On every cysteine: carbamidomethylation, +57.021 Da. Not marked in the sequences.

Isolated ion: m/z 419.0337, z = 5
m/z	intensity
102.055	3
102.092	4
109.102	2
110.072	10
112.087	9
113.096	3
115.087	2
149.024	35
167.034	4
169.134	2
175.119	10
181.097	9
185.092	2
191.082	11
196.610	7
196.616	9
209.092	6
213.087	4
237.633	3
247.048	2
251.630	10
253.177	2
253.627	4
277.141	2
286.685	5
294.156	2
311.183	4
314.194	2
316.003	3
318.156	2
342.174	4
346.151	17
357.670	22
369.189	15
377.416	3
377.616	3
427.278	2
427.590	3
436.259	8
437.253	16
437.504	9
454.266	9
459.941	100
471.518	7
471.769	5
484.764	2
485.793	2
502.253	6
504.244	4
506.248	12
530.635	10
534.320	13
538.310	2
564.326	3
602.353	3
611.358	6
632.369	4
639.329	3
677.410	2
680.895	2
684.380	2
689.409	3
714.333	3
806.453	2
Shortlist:
  [Gln->pyro-Glu]-QPHRPDPGRPVGLEQLRR, 99%
Elemental formula: C90H147N33O25; Monoisotopic mass: 2090.1246 Da; Precursor error: +3.6 ppm; Bond coverage: 11 of 17; Protein match: Acireductone dioxygenase (ADI1, Q9BV57); Location: 16-33; Residues the ladder does not order: Q1-P2, P5-D6, G8-R9, L13-E14, Q15-R17
Interpreted peaks: immonium E = 102.055, immonium H = 110.072, immonium R-NH3 = 112.087, y(1) = 175.119, a(2) = 181.097, int(PD-CO) = 185.092, b(2)-H2O = 191.082, b(2) = 209.092, int(PD) = 213.087, b(4)^2 = 251.630, y(4)^2 = 286.685, int(PGR) = 311.183, y(2)-NH3 = 314.194, a(3) = 318.156, b(9)^3 = 342.174, b(3) = 346.151, b(6)^2 = 357.670, int(RPD) = 369.189, y(16)^5 = 377.416, y(16)^5 13C = 377.616, y(3)-NH3 = 427.278, y(11)^3 = 427.590, y(7)^2 = 436.259, y(12)^3 = 459.941, y(8)^2 = 485.793, b(4) = 502.253, b(9)-NH3^2 = 504.244, int(HRPD) = 506.248, y(14)^3 = 530.635, y(9)^2 = 534.320, int(PGRPVG) = 564.326, y(11)-NH3^2 = 632.369, b(12)^2 = 639.329, y(12)-NH3^2 = 680.895, y(5)-NH3 = 684.380, y(12)^2 = 689.409, b(6) = 714.333

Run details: The sample material stems from Homo sapiens. Conditions of this sample: strain: HEK293; material: cells; fraction: 06. Proteins were cut into peptides with trypsin. The data were collected using HCD fragmentation.